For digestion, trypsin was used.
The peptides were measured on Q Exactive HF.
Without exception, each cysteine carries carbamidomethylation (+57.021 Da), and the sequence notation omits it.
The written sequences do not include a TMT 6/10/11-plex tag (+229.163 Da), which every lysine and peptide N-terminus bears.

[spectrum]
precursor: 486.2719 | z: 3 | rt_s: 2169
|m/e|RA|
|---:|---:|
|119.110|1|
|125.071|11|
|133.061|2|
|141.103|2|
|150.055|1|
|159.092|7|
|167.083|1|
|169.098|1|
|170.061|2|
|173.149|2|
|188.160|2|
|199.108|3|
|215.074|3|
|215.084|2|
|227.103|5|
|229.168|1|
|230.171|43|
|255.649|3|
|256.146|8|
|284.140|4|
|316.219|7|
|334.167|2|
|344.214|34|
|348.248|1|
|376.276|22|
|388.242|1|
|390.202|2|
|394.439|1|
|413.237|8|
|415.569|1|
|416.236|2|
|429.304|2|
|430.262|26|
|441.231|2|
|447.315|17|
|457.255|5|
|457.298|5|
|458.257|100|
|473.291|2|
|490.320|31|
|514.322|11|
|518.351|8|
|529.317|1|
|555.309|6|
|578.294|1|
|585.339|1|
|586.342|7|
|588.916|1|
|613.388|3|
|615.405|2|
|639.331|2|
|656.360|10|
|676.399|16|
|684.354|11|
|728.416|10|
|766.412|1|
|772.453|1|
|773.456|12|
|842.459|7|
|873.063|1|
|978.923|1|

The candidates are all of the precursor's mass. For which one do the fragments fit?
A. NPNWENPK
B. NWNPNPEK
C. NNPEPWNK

C, sequence NNPEPWNK.

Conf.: firm
Peak identities: 458.257 b2; 230.171 whole tag; 344.214 b1; 490.320 y2; 430.262 a2; 376.276 y1; 676.399 y3; 773.456 y4; 684.354 b4; 656.360 a4; 256.146 int. PW-CO; 316.219 a1; 159.092 imm(W); 555.309 b3; 227.103 int. PE; 284.140 int. PW; 199.108 int. PE-CO; 473.291 y2-NH3; 441.231 b2-NH3